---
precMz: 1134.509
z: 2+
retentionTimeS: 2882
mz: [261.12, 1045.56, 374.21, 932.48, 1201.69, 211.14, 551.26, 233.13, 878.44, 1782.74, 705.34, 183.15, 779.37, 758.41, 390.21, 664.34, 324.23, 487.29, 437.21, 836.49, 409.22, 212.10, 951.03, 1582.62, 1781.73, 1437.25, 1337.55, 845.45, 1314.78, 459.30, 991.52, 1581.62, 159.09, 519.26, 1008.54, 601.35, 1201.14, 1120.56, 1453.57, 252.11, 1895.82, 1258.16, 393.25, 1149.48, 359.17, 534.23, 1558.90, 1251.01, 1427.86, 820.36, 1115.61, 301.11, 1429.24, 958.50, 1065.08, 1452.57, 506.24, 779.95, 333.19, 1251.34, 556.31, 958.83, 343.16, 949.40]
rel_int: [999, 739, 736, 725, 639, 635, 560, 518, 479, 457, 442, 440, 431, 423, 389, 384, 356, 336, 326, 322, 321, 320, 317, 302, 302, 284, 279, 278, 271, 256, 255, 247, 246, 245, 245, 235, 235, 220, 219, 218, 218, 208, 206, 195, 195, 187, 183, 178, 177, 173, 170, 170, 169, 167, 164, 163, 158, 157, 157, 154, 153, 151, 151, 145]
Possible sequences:
1. YPIISIEDGMAEEDWEGWK (prob. 99%)
Chemical formula: C103H146N22O34S
Intensity explained: 37%
Protein match: Enolase (eno, F4LQU7)
Order not shown by the fragments: Y1-P2, S5-I6, G9-M10, A11-E12, W18-K19
Peak assignments: b2 = 261.12 | b3 = 374.21 | a2 = 233.13 | y15 13C = 1782.74 | y5 = 705.34 | y3 = 390.21 | int. PII = 324.23 | b4 = 487.29 | y13 13C = 1582.62 | y15 = 1781.73 | y11 = 1337.55 | a4 = 459.30 | y13 = 1581.62 | W immonium = 159.09 | y4 = 519.26 | y12 13C = 1453.57 | y9 = 1149.48 | y6 = 820.36 | y12 = 1452.57 | y2 = 333.19 | b5-H2O = 556.31 | y7 = 949.40

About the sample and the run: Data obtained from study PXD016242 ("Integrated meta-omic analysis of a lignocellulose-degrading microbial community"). Experimental condition: organism: SEM1b microbial consortium (Ruminiclostridium thermocellum, Coprothermobacter proteolyticus, Methanothermobacter thermautotrophicus and others); material: cells from culture; medium: spruce cellulose medium; time: 18 h. The protease used was trypsin. The instrument in this experiment was Q Exactive; ions were fragmented by HCD.